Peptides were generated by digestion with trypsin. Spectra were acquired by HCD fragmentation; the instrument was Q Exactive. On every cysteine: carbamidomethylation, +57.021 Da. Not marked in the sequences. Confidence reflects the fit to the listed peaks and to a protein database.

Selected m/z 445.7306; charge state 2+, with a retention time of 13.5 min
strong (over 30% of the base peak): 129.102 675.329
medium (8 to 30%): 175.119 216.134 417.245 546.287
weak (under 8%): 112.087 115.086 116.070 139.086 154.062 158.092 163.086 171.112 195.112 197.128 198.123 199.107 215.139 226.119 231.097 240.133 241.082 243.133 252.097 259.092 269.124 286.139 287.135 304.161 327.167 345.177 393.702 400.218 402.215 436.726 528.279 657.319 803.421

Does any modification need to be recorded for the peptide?
The answer is no.

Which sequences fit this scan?
SKEEIER
Assignment confidence: 99%

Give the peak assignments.
Imm-R-NH3 112.087, y1-NH3 158.092, y1 175.119, b2-H2O 198.123, b2-NH3 199.107, internal EI-CO 215.139, b2 216.134, internal EE-CO 231.097, internal EE-H2O 241.082, internal EI 243.133, internal EE 259.092, y2-NH3 287.135, y2 304.161, b3-H2O 327.167, b3 345.177, y6-NH3(2+) 393.702, y3-NH3 400.218, y6(2+) 402.215, y3 417.245, precursor-H2O(2+) 436.726, y4-H2O 528.279, y4 546.287, y5-H2O 657.319, y5 675.329, y6 803.421

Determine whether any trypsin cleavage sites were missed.
The enzyme failed to cut after K2, giving a count of 1.

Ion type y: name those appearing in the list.
y1, y2, y3, y4, y5 and y6.

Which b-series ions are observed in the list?
b2 and b3.